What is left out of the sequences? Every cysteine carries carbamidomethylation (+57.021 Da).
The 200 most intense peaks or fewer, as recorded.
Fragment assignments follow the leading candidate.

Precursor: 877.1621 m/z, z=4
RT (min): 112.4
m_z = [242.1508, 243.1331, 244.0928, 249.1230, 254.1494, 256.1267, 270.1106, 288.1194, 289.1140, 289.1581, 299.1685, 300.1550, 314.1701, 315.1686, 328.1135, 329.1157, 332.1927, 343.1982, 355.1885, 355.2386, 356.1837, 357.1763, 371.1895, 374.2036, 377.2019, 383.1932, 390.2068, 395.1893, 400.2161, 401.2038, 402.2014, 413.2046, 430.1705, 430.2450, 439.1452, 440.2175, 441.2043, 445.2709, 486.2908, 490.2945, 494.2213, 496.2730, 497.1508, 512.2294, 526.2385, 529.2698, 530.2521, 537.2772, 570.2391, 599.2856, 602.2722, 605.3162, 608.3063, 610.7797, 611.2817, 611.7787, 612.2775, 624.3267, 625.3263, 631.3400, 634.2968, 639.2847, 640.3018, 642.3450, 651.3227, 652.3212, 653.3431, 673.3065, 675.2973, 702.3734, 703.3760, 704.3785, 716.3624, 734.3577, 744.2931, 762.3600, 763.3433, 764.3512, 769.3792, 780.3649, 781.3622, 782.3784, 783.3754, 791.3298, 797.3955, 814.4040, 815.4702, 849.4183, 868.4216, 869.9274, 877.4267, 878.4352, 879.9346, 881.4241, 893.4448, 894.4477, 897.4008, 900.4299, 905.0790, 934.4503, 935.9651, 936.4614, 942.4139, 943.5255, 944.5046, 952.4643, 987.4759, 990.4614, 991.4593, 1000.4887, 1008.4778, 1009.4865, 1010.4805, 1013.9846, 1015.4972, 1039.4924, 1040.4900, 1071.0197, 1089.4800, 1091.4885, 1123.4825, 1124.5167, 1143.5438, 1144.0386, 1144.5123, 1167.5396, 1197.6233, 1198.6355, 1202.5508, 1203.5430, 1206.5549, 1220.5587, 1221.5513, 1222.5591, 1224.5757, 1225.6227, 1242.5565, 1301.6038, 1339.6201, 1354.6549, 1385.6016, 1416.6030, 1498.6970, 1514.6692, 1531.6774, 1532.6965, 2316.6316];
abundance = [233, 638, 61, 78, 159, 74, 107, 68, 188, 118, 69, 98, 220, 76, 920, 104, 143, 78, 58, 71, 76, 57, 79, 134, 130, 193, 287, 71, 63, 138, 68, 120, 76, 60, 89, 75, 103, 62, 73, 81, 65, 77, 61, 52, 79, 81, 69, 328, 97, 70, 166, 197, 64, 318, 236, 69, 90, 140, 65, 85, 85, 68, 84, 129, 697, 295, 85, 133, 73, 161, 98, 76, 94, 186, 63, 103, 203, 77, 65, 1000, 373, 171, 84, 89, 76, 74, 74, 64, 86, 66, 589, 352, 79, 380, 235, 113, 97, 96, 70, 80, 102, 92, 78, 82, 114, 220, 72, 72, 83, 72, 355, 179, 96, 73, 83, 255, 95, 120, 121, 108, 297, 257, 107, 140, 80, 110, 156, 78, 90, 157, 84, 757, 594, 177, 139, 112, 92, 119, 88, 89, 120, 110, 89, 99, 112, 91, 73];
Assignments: 289.1581: y2 +NR, 390.2068: y3 +T, 537.2772: y4 +F, 651.3227: y5 +N, 780.3649: y6 +E, 893.4448: y7 +I, 1008.4778: y8 +D, 1123.4825: y9 +D, 1220.5587: y10 +P, 610.7797: y10^2+, 675.2973: y11^2+ +E, 243.1331: b2 +LE, 300.1550: b3 +G, 401.2038: b4 +T, 642.3450: b6 +LQ, 1197.6233: b11, 716.3624: b13^2+ +PH, 1143.5438: b20^2+, 990.4614: b26^3+, 1039.4924: b27^3+ +F, 634.2968: y5-17, 762.3600: y6-18, 763.3433: y6-17, 991.4593: y8-17, 1202.5508: y10-18, 1203.5430: y10-17, 602.2722: y10-17^2+, 383.1932: b4-18, 496.2730: b5-18, 624.3267: b6-18, 1354.6549: b24-18^2+, 242.1508: internal LQ, 244.0928: internal EN, 249.1230: internal FT, 270.1106: internal EGT-18, 288.1194: internal EGT, 328.1135: internal PDD, 343.1982: internal TLQ, 357.1763: internal IEN, 400.2161: internal GTLQ, 526.2385: internal PHYQ, 570.2391: internal PDDIE, 673.3065: internal PHYQF, 329.1157: internal PDD isotope, 611.2817: y10^2+ isotope, 611.7787: y10^2+ 2nd isotope, 612.2775: y10^2+ 3rd isotope, 625.3263: b6-18 isotope, 652.3212: y5 isotope, 764.3512: y6-17 isotope, 781.3622: y6 isotope, 894.4477: y7 isotope, 1009.4865: y8 isotope, 1144.0386: b20^2+ isotope, 1198.6355: b11 isotope
Candidate peptides:
#1 LEGTLQIASFHPHYQFEGTEPDDIENFTNR 0.99
Theoretical neutral mass: 3504.6222 Da | From protein: DUF1415 domain-containing protein (Rmet_0870, Q1LQ20) | Residues: 115-144 | Observed mass: 3504.619 Da

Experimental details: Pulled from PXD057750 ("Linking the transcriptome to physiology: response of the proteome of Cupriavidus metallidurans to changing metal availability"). Derived from Cupriavidus metallidurans CH34. Sample details: medium: Tris-buffered mineral salt medium with sodium gluconate. The proteins were cleaved with trypsin. Data were collected with HCD fragmentation on Orbitrap Exploris 480.